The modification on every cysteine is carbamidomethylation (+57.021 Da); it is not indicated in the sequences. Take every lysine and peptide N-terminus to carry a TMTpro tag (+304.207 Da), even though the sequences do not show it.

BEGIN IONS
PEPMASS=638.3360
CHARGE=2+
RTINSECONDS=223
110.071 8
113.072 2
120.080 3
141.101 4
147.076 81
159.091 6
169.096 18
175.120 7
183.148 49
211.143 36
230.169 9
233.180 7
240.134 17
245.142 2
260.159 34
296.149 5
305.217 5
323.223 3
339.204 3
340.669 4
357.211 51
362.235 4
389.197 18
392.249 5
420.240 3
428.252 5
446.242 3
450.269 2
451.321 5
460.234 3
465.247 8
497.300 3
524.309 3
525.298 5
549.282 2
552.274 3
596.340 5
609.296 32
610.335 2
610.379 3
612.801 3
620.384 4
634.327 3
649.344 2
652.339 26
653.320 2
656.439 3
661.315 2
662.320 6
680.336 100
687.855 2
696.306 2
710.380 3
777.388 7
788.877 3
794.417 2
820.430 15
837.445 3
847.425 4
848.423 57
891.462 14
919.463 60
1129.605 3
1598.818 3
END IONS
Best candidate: CSGAPAAPLQ (confidence 99%)
Calculated monoisotopic mass: 1274.6614 Da
Matched intensity: 80%
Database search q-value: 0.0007
Protein's organism: Homo sapiens
Precursor neutral mass: 1274.657 Da
Termini: one end was not made by the enzyme
Residues whose order the peaks leave open: none
Peak identities:
680.336  b4
147.076  y1
919.463  b7
848.423  b6
357.211  y3
183.148  int(PL-CO)
211.143  int(PL)
260.159  y2
609.296  b3
652.339  a4
169.096  int(AP)
240.134  int(APA)
820.430  a6
891.462  a7
465.247  b1
777.388  b5
662.320  b4-H2O
428.252  y4
596.340  y6
141.101  int(AP-CO)
552.274  b2
339.204  y3-H2O
1129.605  b9
450.269  int(PAAPL)
794.417  y9-NH3

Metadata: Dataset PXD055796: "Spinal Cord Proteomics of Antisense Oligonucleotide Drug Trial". Origin (species): Homo sapiens. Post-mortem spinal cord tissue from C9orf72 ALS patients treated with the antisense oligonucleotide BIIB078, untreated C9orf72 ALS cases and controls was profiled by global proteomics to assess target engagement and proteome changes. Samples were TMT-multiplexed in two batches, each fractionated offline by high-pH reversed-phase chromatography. Conditions of this sample: run type: fraction series; material: spinal cord tissue; extract: high-pH reversed-phase peptide fraction; fraction: 62. Digestion was done with trypsin. Instrument: Orbitrap Astral; fragmentation: HCD.